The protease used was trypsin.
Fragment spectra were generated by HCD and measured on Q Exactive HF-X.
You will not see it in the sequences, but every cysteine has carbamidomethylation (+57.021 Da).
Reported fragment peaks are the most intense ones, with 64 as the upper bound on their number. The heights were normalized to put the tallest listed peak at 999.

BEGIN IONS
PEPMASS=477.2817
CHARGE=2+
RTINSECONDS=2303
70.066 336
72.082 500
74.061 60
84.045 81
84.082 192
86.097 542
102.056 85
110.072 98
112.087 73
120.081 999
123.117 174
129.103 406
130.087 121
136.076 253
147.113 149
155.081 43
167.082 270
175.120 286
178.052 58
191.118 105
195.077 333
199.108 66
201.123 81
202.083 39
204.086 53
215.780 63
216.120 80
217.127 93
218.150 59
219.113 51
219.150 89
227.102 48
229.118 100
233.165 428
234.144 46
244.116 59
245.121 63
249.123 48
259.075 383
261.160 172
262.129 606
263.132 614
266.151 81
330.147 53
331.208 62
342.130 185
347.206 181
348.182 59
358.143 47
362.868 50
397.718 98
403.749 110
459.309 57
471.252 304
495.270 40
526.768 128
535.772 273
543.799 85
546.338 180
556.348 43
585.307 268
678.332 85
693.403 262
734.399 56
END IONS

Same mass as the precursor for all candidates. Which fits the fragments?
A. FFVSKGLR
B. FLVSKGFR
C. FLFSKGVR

Answer: C
The matched b and y ions number 2 for A, 5 for B and 8 for C.

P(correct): 99%
Ions assigned: 72.082 Imm-V | 84.082 Imm-K-17 | 86.097 Imm-L/I | 112.087 Imm-R-17 | 120.081 Imm-F | 175.120 y1 | 233.165 a2 | 261.160 b2 | 331.208 y3 | 347.206 y6(2+) | 403.749 y7(2+) | 459.309 y4 | 546.338 y5 | 693.403 y6